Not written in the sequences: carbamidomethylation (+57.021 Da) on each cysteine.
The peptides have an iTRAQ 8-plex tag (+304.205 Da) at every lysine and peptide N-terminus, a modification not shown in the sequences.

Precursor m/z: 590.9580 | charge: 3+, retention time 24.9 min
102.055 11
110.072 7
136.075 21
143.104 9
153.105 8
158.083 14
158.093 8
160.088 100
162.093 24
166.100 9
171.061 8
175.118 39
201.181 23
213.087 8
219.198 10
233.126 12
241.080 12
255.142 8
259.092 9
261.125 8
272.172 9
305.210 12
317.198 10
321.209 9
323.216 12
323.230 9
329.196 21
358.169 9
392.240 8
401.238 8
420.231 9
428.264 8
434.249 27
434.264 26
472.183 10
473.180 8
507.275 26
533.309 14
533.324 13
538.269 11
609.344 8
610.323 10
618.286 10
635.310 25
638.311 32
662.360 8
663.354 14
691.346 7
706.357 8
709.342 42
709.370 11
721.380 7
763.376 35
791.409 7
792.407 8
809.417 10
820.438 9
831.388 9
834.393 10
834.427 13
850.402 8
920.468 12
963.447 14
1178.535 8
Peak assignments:
ion	m/z
y1 +R	175.118
y4 +YAE	538.269
y5 +P	635.310
y6 +A	706.357
y7 +G	763.376
y9 +EA	963.447
b1 +S	392.240
b2 +D	507.275
b3 +M	638.311
b4 +A	709.342
y1-NH3	158.093
y3-NH3	358.169
y4-NH3²⁺	261.125
y5-NH3	618.286
b4-H2O	691.346
a3	610.323
Imm-E	102.055
Imm-Y	136.075
whole tag	305.210
Matches:
* SDMAVEAGAPYAER: 99%
Mods: only the fixed ones; Formula: C68[13C]7H119N20[15N]O26S; Share of listed intensity explained: 36%; Cleavages seen: 10 of 13; Protein match: Immunoglobulin superfamily member 8 (Igsf8, Q8R366); Protein's organism: Mus musculus; Precursor neutral mass: 1769.852 Da; Residues the ladder does not order: E6-A7, Y11-E13

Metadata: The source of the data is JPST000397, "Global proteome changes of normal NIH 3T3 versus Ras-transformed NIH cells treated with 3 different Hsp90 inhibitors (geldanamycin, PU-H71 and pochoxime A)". Sample species: Mus musculus. Conditions of this sample: material: cultured fibroblast cells; time: 24 h treatment; medium: DMEM with 10% fetal bovine serum; mixed in run: normal NIH-3T3 and Ras-transformed NIH-3T3 cells treated with vehicle (DMSO), geldanamycin, PU-H71 or pochoxime A. Protease for the digest: trypsin. Note that the instrument was TripleTOF 5600.